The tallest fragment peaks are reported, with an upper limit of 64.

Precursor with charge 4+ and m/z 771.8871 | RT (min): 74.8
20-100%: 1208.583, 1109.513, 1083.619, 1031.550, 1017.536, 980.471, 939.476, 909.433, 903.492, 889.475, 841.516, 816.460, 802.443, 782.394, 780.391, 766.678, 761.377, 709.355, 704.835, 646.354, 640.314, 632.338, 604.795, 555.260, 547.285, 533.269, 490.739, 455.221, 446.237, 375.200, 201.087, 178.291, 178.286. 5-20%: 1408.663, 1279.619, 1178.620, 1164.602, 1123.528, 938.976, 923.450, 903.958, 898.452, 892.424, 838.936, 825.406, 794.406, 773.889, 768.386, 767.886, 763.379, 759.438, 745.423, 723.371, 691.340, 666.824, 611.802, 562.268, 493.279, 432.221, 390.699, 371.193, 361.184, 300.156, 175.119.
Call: HEIISEAEAEVAEIQEQFQSGLVTAGE[Methyl]R
Assignment confidence: likely, 65%
Could also be: HEIISEAEAEVAEIQE[Methyl]QFQSGLVTAGER [long shot, 15%]
The doubt is over which residue is modified.
Measured neutral mass: 3083.519 Da
Fragment ions for the first candidate: {"y(1)": 175.12, "y(3)": 375.20, "y(4)": 446.24, "y(5)": 547.29, "y(6)": 646.35, "y(7)": 759.44, "y(8)": 816.46, "y(9)": 903.49, "y(10)": 1031.55, "y(11)": 1178.62, "y(14)^2": 782.39, "y(15)^2": 838.94, "y(17)^2": 938.98, "b(4)": 493.28, "b(6)": 709.36, "b(7)": 780.39, "b(7)^2": 390.70, "b(8)": 909.43, "b(8)^2": 455.22, "b(9)": 980.47, "b(9)^2": 490.74, "b(10)": 1109.51, "b(10)^2": 555.26, "b(11)": 1208.58, "b(11)^2": 604.80, "b(12)": 1279.62, "b(12)^2": 640.31, "b(13)": 1408.66, "b(13)^2": 704.84, "b(14)^2": 761.38, "b(15)^2": 825.41, "b(6)-H2O": 691.34, "int(EA)": 201.09, "int(AEV)": 300.16, "int(EIQ)": 371.19}

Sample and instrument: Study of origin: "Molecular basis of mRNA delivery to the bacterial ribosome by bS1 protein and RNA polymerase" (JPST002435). Species of origin: Escherichia coli. The sample: fraction: peptide SEC fraction 6. Peptides were produced with trypsin as the protease. Fragmentation: HCD; instrument: Orbitrap Fusion Lumos.